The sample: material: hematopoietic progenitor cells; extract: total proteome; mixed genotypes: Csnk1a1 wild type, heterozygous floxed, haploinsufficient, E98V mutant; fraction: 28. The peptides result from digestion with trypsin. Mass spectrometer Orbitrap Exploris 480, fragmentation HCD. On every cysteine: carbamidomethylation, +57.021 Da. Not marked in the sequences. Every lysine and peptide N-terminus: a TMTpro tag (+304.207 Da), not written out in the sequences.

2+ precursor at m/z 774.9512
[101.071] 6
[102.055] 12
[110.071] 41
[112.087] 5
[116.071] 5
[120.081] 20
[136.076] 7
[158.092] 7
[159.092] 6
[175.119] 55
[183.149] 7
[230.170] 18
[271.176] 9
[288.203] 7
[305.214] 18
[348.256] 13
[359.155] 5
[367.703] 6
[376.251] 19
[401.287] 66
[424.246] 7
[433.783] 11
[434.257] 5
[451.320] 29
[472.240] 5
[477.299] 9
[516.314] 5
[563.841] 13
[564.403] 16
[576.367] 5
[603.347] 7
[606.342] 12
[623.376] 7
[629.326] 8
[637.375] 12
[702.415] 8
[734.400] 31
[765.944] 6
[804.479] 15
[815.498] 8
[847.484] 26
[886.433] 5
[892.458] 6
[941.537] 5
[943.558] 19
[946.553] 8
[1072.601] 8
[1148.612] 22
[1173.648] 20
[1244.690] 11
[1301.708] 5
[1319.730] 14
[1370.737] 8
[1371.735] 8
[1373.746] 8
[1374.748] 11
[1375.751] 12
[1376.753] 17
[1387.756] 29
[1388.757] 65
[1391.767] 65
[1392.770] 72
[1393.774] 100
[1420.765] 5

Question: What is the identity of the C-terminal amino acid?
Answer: Arginine, symbol R.

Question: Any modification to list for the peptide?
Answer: No, there is none to report.

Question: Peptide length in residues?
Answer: Number of residues: 11.

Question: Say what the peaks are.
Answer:
| m/z | ion |
|---|---|
| 101.071 | imm. Q |
| 102.055 | imm. E |
| 112.087 | imm. R-NH3 |
| 158.092 | y1-NH3 |
| 175.119 | y1 |
| 271.176 | y2-NH3 |
| 288.203 | y2 |
| 305.214 | cleaved tag |
| 348.256 | a1 |
| 359.155 | TEQ internal |
| 376.251 | b1 |
| 401.287 | y3 |
| 472.240 | TEQL internal |
| 477.299 | b2 |
| 516.314 | y4 |
| 603.347 | y5 |
| 606.342 | b3 |
| 702.415 | y6 |
| 734.400 | b4 |
| 765.944 | precursor-H2O^2+ |
| 815.498 | y7 |
| 847.484 | b5 |
| 943.558 | y8 |
| 946.553 | b6 |
| 1072.601 | y9 |
| 1148.612 | b8 |
| 1173.648 | y10 |

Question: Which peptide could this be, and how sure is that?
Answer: ATEQLVSDILR
Chance of being right: 0.99

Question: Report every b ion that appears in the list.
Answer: b1, b2, b3, b4, b5, b6 and b8.

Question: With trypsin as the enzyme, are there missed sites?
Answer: Missed cleavages: none.